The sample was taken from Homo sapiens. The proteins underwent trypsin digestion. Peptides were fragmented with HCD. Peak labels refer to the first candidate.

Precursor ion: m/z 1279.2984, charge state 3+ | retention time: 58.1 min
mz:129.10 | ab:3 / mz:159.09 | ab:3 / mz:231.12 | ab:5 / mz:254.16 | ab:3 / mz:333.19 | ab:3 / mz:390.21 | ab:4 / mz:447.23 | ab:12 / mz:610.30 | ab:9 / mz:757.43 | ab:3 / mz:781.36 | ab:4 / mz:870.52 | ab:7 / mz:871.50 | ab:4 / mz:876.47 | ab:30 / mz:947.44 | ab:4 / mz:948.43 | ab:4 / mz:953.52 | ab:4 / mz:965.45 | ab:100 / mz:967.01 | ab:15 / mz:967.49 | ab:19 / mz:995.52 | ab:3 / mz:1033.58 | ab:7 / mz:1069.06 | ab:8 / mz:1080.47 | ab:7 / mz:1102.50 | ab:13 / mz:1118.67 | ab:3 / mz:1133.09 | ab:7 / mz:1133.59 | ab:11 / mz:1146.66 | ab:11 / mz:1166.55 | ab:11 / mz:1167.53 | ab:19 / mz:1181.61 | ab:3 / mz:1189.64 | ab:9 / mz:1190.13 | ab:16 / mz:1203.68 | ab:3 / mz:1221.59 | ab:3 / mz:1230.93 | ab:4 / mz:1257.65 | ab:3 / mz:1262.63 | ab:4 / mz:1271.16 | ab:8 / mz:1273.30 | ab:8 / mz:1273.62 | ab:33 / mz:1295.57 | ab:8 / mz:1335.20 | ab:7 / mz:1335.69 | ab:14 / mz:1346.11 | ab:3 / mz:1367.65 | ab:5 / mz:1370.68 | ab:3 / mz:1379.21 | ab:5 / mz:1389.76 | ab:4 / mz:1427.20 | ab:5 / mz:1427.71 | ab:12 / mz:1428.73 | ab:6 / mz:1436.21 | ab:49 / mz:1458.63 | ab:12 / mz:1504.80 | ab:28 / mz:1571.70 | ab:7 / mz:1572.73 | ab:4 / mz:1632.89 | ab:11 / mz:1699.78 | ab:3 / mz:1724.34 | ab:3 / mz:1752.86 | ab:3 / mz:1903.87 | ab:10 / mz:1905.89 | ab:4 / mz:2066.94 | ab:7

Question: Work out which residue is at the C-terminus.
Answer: Lysine, K.

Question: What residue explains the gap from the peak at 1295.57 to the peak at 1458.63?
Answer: A residue mass of 163.06, that of tyrosine (Y), matches the observed gap of 163.06.

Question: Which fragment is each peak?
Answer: y1-H2O 129.10, imm. W 159.09, b2 254.16, y2 333.19, y3 390.21, y4 447.23, y5 610.30, b7 757.43, y7 781.36, b8 870.52, b15-H2O^2 876.47, y9-H2O 947.44, y9-NH3 948.43, y9 965.45, b16^2 967.01, b17^2 995.52, b9 1033.58, b18^2 1069.06, y10 1080.47, y19^2 1102.50, a10 1118.67, b19^2 1133.09, b19^2 iso1 1133.59, b10 1146.66, y20^2 1166.55, y11 1167.53, b20^2 1189.64, b20^2 iso1 1190.13, b11 1203.68, b21-NH3^2 1262.63, b21^2 1271.16, precursor-H2O^3 1273.30, precursor-NH3^3 1273.62, y12 1295.57, b22^2 1335.20, b12 1389.76, b24-H2O^2 1427.20, b24-NH3^2 1427.71, b24^2 1436.21, y13 1458.63, b13 1504.80, y14 1571.70, b14 1632.89, y15 1699.78, y17 1903.87, y18 2066.94

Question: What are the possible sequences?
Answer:
* RPFGVSLLYIGWDKHYGFQLYQSDPSGNYGGWK: 99%

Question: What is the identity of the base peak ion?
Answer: m/z 965.45 represents y9, namely the last 9 residues (PSGNYGGWK), charge 1+.

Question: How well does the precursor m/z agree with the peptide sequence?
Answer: Theory gives m/z 1279.2934; the error is then +3.9 ppm.

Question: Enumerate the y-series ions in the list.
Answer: y2, y3, y4, y5, y7, y9, y10, y11, y12, y13, y14, y15, y17, y18, y19 and y20.

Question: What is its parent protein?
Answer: Proteasome subunit alpha type-4 (PSMA4, P25789), residues 128 to 160.